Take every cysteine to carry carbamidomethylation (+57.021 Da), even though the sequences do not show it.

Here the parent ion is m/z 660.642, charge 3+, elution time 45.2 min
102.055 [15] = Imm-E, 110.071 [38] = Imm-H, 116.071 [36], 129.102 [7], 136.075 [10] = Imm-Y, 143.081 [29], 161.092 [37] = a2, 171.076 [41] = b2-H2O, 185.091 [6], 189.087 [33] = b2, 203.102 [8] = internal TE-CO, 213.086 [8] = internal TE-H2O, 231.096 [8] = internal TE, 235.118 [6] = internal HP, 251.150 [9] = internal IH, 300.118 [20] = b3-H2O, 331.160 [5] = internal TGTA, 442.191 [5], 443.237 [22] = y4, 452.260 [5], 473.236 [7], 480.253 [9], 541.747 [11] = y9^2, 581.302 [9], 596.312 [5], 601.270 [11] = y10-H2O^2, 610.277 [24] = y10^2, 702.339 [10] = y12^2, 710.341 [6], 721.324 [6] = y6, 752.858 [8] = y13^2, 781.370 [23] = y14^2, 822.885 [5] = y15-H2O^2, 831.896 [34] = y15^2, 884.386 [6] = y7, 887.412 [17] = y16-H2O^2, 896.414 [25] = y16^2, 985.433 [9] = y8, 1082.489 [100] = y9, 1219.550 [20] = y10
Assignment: STETGTAIHPTYYDNGPR
Reliability: secure
Other candidates: none in contention
Calculated mass: 1978.9021 Da; Bond coverage: 11 of 17; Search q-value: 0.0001; Measured neutral mass: 1978.904 Da; Residues the ladder does not order: S1-T2, A7-I8, Y13-D14, N15-R18

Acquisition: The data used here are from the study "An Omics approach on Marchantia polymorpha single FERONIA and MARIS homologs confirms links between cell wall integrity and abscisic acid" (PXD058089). Organism(s): Marchantia polymorpha. Sample conditions: run type: fraction series; material: thallus with rhizoids; pooled conditions: Tak-1, Tak-2, Mpfer-1, Mpmri-1; extract: strong cation exchange fractionation; fraction: SCX fraction 7. Enzymatic digestion was performed using trypsin. Instrument and fragmentation method: Q Exactive Plus, HCD.